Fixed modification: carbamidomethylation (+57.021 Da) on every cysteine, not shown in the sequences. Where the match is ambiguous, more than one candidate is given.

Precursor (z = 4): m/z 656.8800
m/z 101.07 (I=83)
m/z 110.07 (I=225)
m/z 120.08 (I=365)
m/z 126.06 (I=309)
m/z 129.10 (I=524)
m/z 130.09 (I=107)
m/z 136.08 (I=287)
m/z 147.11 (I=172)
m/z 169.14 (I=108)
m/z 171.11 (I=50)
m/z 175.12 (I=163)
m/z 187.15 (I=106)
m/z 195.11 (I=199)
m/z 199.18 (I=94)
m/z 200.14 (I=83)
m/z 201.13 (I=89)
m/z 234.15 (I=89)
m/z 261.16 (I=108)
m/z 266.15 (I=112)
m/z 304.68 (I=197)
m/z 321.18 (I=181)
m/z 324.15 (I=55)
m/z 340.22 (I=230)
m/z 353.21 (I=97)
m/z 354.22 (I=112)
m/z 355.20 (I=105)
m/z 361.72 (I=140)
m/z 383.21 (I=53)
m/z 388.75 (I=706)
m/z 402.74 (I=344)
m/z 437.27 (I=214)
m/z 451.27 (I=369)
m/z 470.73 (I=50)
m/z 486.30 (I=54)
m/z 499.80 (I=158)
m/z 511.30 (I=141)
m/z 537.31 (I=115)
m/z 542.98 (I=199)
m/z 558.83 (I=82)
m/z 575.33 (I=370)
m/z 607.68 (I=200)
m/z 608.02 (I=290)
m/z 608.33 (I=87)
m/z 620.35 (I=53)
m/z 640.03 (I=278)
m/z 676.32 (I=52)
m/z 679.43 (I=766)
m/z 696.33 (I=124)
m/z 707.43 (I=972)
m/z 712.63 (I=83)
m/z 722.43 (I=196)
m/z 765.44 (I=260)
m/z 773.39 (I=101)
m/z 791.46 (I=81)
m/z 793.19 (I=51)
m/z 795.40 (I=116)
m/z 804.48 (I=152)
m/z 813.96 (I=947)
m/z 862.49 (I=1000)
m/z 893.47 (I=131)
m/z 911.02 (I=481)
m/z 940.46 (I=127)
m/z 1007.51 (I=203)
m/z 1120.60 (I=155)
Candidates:
* RPEKPVPPPPPIAKINGEVSSISSK (prob. 99%)
Precursor mass error: +8.1 ppm | Backbone bonds with an ion: 15 of 24 | Species: Homo sapiens
Ion assignments:
862.49	y17++
707.43	b6+
813.96	y16++
679.43	a6+
129.10	y1-H2O+
911.02	y18++
575.33	y17+++
451.27	b8++
402.74	b7++
608.02	y18+++ M+1
765.44	y15++
1007.51	y10+
607.68	y18+++
195.11	int(PP)
542.98	y16+++
304.68	b5++
321.18	y3+
147.11	y1+
499.80	b9++
1120.60	y11+
804.48	b7+
511.30	b4+
893.47	y9+
354.22	b6++
130.09	y1-NH3+
355.20	int(PEK)
234.15	y2+
201.13	int(SI)
608.33	y6+
200.14	int(AK)
383.21	b3+

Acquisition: Taxon: Homo sapiens. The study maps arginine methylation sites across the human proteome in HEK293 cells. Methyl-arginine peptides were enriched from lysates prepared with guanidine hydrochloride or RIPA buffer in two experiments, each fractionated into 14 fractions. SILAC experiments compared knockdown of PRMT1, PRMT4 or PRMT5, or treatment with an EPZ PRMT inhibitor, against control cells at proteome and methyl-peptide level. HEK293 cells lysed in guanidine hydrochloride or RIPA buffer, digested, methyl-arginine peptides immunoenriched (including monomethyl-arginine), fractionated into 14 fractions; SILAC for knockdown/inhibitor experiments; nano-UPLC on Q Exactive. Conditions of this sample: strain: HEK293; material: cells; fraction: 02. The proteins were cleaved with trypsin. Spectra were acquired by HCD fragmentation.